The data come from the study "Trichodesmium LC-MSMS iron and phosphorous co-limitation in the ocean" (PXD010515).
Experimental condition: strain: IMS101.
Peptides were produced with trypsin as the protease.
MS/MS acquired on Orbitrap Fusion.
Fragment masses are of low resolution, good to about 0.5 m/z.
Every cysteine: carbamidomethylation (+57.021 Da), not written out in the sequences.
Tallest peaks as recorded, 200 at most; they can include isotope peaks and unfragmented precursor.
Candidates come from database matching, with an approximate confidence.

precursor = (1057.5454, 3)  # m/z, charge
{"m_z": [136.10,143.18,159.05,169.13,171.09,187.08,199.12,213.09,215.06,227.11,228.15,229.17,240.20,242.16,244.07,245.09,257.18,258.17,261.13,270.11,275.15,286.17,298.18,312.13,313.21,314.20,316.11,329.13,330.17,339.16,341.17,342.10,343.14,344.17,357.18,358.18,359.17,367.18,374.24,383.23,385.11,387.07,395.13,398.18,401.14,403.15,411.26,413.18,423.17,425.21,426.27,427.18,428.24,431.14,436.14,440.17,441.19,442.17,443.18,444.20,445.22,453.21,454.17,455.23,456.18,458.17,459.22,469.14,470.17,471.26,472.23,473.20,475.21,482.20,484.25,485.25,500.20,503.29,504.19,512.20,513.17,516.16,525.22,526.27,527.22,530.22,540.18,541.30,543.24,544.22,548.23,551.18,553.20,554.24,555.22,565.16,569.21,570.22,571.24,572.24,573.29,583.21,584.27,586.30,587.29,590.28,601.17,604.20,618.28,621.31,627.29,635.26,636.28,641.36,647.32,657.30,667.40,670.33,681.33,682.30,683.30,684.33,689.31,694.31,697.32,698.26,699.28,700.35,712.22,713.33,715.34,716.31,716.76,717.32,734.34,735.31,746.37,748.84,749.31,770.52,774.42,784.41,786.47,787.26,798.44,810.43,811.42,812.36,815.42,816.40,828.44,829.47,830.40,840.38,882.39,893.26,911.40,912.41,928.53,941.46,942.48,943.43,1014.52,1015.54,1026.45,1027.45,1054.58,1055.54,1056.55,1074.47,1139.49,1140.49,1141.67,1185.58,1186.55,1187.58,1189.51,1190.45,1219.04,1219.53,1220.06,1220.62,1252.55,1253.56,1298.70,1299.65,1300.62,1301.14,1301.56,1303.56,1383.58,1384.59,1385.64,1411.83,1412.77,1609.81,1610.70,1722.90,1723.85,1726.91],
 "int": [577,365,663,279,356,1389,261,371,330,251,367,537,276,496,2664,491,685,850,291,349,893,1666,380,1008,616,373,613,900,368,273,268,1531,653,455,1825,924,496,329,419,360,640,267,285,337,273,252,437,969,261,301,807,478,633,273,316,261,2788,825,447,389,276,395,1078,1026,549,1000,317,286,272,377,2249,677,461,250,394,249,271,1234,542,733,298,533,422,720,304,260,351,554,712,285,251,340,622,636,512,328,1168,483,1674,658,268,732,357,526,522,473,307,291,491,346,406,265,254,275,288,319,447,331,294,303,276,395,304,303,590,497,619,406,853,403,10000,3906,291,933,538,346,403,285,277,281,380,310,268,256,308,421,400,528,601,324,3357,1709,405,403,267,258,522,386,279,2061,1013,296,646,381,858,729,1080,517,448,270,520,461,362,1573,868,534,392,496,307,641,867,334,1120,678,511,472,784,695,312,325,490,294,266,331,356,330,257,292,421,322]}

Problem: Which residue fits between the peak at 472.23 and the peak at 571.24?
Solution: The gap is 99.01, which matches valine (V), residue mass 99.07.

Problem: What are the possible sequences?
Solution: {"DAGLDVYPVDEAAEKADLIMILLPDEVQK": 0.99}

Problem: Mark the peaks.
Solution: 275.15 is y2 +QK; 374.24 is y3 +V; 503.29 is y4 +E; 618.28 is y5 +D; 715.34 is y6 +P; 828.44 is y7 +L; 941.46 is y8 +L; 1054.58 is y9 +I; 1185.58 is y10 +M; 1298.70 is y11 +I; 1411.83 is y12 +L; 187.08 is b2 +DA; 244.07 is b3 +G; 357.18 is b4 +L; 472.23 is b5 +D; 571.24 is b6 +V; 286.17 is b6^2; 734.34 is b7 +Y; 258.17 is y2-NH3; 810.43 is y7-H2O; 339.16 is b4-H2O; 454.17 is b5-H2O; 159.05 is a2; 329.13 is a4; 1220.06 is b23-NH3^2 or b23-H2O^2; 136.10 is imm(Y); 473.20 is b5 isotope; 504.19 is y4 isotope; 572.24 is b6 isotope; 716.31 is y6 isotope; 829.47 is y7 isotope; 942.48 is y8 isotope; 1055.54 is y9 isotope; 1186.55 is y10 isotope; 1299.65 is y11 isotope; 1412.77 is y12 isotope

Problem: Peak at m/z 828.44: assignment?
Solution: The peak at m/z 828.44 comes from y7, that is, the last 7 residues (LPDEVQK), charge 1+.